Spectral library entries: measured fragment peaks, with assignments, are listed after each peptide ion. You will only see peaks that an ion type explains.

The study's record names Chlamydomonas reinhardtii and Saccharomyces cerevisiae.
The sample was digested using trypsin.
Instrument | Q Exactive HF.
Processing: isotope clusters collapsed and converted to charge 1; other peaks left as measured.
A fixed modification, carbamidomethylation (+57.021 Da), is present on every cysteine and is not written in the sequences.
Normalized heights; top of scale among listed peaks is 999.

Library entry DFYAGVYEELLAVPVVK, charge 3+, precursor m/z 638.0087
136.076 506 imm Y
147.113 157 y1
173.130 33 y3^2+
228.135 88 int(AGV)
235.108 682 a2
246.181 250 y2
263.104 261 b2
292.129 72 int(YAG)
296.196 262 int(VPV)
320.163 31 int(GVY)
367.236 27 int(AVPV)
422.158 49 int(YEE)
426.165 77 b3
442.303 999 y4
541.370 251 y5
554.228 78 b5
612.409 583 y6
653.300 119 b6
725.493 356 y7
838.575 84 y8
967.619 75 y9
1074.436 33 b9
Probability: 99%